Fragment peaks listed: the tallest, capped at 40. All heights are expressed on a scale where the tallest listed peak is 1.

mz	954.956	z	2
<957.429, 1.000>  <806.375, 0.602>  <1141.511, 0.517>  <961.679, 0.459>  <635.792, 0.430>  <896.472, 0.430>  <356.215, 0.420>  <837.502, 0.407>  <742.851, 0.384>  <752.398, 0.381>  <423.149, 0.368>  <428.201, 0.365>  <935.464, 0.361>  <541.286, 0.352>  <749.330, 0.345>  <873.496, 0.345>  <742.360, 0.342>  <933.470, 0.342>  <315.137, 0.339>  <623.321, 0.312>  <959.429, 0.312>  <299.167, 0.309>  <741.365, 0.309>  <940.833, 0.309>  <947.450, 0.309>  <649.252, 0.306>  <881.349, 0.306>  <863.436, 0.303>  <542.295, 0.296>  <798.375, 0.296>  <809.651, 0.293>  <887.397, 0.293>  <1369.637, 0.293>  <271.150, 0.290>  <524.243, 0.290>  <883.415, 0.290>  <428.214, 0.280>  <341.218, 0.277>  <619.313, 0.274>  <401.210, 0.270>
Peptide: unknown
Observed mass: 1907.897 Da

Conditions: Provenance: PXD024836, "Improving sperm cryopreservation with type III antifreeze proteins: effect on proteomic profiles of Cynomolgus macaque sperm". The sample: organism: Macaca fascicularis; material: sperm. Enzyme used for proteolysis: trypsin. MS used: timsTOF Pro.